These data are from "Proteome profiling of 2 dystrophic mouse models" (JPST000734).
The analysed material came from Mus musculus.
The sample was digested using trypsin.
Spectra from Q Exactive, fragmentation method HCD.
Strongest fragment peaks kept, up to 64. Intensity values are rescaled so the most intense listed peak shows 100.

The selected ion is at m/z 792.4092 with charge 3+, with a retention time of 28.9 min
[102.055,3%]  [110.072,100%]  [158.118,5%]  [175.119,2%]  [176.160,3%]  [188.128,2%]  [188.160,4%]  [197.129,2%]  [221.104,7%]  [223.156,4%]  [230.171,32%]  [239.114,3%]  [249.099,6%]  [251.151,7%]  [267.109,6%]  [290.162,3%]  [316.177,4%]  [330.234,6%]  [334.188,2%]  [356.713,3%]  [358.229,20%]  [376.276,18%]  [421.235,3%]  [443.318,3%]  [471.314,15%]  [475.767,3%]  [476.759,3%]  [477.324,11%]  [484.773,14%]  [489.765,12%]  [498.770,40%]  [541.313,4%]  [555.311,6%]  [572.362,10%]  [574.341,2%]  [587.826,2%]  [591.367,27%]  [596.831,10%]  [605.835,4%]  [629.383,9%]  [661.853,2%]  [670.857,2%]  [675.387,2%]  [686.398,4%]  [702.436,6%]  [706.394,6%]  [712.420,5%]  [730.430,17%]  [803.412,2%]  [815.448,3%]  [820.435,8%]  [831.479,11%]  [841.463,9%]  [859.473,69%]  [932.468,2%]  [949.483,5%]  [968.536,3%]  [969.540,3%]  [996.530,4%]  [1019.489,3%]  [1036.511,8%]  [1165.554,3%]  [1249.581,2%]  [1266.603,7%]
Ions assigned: 102.055 = imm E; 110.072 = imm H; 223.156 = HL-28 internal; 230.171 = tag ion; 239.114 = EH-28 internal; 249.099 = EH-18 internal; 251.151 = HL internal; 267.109 = EH internal; 330.234 = a1; 358.229 = b1; 376.276 = y1; 443.318 = a2; 471.314 = b2; 477.324 = y2; 489.765 = b7-18^2; 498.770 = b7^2; 555.311 = b8^2; 572.362 = b3; 574.341 = y3-17; 591.367 = y3; 596.831 = b9-18^2; 605.835 = b9^2; 629.383 = b4; 702.436 = a5; 706.394 = y4; 712.420 = b5-18; 730.430 = b5; 803.412 = y5-17; 820.435 = y5; 831.479 = a6; 841.463 = b6-18; 859.473 = b6; 949.483 = y6; 968.536 = a7; 969.540 = a7+i; 996.530 = b7; 1019.489 = y7-17; 1036.511 = y7; 1165.554 = y8; 1249.581 = y9-17; 1266.603 = y9
Best match: [TMT6plex]-QITGTEHLTESENDNTK[TMT6plex], 99%
Calculated mass: 2374.2018 Da; Share of listed intensity explained: 87%; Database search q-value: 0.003; Specificity: one end was not made by the enzyme